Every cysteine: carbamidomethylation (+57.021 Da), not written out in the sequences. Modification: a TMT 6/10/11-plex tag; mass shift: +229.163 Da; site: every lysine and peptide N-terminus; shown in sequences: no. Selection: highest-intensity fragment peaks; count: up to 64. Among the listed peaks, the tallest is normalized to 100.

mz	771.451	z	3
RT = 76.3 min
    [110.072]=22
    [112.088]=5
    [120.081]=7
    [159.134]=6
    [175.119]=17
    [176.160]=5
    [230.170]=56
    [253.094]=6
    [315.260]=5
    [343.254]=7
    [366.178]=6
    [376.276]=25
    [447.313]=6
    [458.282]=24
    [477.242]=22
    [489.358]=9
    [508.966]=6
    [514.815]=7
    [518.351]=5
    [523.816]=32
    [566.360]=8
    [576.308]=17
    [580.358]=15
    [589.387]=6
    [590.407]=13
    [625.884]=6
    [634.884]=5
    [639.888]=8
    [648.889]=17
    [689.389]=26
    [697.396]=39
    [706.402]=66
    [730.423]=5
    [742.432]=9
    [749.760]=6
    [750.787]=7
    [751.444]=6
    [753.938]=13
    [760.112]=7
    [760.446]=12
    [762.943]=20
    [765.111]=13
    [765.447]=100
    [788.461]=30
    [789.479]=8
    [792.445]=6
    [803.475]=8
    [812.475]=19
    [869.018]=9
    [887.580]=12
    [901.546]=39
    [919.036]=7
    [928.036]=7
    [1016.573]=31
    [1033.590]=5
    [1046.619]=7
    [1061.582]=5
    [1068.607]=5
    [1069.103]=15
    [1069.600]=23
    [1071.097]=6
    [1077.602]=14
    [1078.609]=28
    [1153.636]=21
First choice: none found
Observed mass: 2311.331 Da

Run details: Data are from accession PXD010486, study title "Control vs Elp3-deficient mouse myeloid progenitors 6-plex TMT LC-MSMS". The origin of the sample is Mus musculus. FACS-sorted Lin- Sca1- Kit+ cells; RIPA lysis, methanol-chloroform precipitation, TCEP/iodoacetamide, trypsin; TMT 6-plex labelling, offline C18 reversed-phase fractionation into 10 pools; nanoLC C18, Q Exactive Plus, top-20 DDA HCD. Sample conditions: material: bone marrow myeloid progenitor cells (Lineage- Sca1- Kit+); genotypes mixed: control (Elp3 floxed) and Elp3-deficient (Elp3 floxed vav-iCre), 3 each. Peptides were produced with trypsin as the protease.